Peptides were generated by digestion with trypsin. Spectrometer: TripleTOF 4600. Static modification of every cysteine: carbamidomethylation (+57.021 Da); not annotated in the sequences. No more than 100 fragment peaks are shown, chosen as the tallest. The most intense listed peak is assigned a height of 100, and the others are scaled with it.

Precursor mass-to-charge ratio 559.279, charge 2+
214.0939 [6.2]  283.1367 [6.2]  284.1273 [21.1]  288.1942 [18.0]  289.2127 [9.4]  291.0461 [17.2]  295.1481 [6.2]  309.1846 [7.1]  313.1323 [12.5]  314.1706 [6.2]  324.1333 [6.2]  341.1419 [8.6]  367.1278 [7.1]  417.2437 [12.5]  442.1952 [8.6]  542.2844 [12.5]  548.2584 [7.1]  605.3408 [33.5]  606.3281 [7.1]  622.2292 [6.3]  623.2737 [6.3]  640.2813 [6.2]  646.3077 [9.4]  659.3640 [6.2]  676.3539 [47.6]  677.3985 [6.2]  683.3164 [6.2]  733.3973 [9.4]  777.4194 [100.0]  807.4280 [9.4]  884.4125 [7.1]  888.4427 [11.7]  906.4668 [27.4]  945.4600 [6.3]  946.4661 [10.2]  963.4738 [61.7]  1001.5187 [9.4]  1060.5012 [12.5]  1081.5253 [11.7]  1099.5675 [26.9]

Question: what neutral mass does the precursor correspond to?
Computed: 1116.543 Da. Method: (m/z − 1.00728) × 2.

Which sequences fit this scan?
1. GPGETASTELR (99%)

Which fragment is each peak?
mz,ion
341.1419,b4
417.2437,y3
442.1952,b5
676.3539,y6
777.4194,y7
888.4427,y8-H2O
906.4668,y8
945.4600,y9-H2O
946.4661,y9-NH3
963.4738,y9

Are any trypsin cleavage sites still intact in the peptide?
No, none.

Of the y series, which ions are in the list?
y3, y6, y7, y8 and y9.

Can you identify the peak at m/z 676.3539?
m/z 676.3539 is assigned as y6, that is, the last 6 residues (ASTELR), charge 1+.